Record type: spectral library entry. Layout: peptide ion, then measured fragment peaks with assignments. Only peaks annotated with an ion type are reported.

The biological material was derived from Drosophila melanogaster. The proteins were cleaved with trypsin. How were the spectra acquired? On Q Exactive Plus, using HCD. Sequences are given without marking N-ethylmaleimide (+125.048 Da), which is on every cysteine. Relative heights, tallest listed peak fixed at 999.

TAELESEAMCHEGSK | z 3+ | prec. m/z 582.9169
129.103	194	y1-H2O
130.087	72	y1-NH3
145.097	999	a2
147.113	119	y1
155.082	74	b2-H2O
173.092	717	b2
199.072	68	ES-H2O internal
201.087	113	AE internal
215.139	257	EL-CO internal
217.082	107	ES internal
225.124	112	EL-H2O internal
234.145	68	y2
243.134	205	EL internal
291.167	101	y3
302.135	242	b3
420.209	77	y4
494.205	122	y8++
549.721	69	y9-H2O++
557.268	91	y5
602.243	262	y10++
657.759	238	y11-H2O++
666.764	234	y11++
723.306	346	y12++
778.822	271	y13-H2O++
785.325	250	y6
787.827	360	y13++
823.346	102	y14++
916.365	230	y7
987.403	268	y8
1116.446	101	y9
1203.477	248	y10
1332.521	122	y11
P(correct): 99%

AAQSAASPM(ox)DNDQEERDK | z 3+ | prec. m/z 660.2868
143.082	297	b2
147.113	81	y1
159.077	68	SA internal
198.088	78	QS-H2O internal
200.103	123	AQ internal
216.098	61	QS internal
230.114	148	SAA internal
271.141	166	b3
341.146	122	b4-NH3
358.172	81	b4
402.697	63	y6++
411.200	80	b5-H2O
418.242	58	y3
429.209	94	b5
547.284	73	y4
664.790	307	y11-CH4SO++
687.786	74	y11-H2O++
688.284	99	y11-H2O++ iso1
696.789	906	y11++
708.305	172	y12-CH4SO++
740.306	702	y12++
743.826	137	y13-CH4SO++
766.817	77	y13-H2O++
775.824	636	y13++
779.343	75	y14-CH4SO++
804.386	89	y6
811.341	476	y14++
822.858	270	y15-CH4SO++
845.850	145	y15-H2O++
854.858	999	y15++
910.377	211	y16-NH3++
918.889	68	y16++
1033.456	77	y8
1148.483	61	y9
1328.569	63	y11-CH4SO
1392.576	128	y11
P(correct): 99%